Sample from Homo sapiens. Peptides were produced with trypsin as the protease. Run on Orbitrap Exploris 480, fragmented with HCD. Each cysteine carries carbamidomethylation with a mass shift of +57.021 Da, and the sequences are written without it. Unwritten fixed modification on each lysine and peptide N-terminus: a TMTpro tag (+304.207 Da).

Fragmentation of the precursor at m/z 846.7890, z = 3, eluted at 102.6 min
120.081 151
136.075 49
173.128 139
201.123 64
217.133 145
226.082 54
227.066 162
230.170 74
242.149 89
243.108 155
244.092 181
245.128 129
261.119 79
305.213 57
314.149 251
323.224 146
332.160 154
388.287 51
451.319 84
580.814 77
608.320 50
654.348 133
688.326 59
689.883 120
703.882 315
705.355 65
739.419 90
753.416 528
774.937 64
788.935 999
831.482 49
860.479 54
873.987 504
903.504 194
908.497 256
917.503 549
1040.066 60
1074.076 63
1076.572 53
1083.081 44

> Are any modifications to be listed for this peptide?
No, there is none to report.

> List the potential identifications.
SSELRPGEFVVAIGSPFSLQN
Probability correct: 99%

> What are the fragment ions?
261.12 y2, 705.36 y6, 608.32 b3, 580.81 b8++, 654.35 b9++, 703.88 b10++, 753.42 b11++, 788.94 b12++, 873.99 b14++, 917.50 b15++, 1083.08 b18++, 243.11 y2-H2O, 244.09 y2-NH3, 688.33 y6-NH3, 860.48 b5-NH3, 908.50 b15-H2O++, 173.13 int SL-CO, 201.12 int SL, 217.13 int PF-CO, 242.15 int LQ, 245.13 int PF, 314.15 int SPF-H2O, 332.16 int SPF, 120.08 imm(F), 305.21 intact tag